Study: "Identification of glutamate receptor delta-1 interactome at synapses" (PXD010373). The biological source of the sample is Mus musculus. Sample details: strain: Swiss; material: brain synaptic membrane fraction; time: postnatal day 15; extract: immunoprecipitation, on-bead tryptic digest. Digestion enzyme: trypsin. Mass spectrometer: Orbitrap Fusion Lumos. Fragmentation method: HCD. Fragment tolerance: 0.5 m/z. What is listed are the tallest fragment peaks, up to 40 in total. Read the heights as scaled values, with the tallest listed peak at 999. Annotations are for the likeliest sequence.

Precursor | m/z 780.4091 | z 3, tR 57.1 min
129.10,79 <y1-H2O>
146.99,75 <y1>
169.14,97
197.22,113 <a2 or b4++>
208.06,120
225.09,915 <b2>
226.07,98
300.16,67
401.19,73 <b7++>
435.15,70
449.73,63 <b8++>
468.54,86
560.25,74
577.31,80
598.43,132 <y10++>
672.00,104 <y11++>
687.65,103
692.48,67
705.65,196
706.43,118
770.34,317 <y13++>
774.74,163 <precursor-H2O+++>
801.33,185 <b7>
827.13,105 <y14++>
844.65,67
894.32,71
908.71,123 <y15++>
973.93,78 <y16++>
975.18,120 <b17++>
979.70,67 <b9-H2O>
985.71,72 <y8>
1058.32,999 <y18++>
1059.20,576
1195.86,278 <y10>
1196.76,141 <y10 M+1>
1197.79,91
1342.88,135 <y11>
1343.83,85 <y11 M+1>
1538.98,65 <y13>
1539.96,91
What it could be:
* SHPAMYNPVFPINNRPIMIK (99%)
PTMs: none
Elemental formula: C107H167N29O26S2
Theoretical neutral mass: 2338.2078 Da
Precursor mass error: -1.0 ppm
Explained intensity: 68%
Bonds covered: 11 of 19
Protein: Semaphorin-3A (Sema3a, O08665)
Protein positions: 405-424
Protein's organism: Mus musculus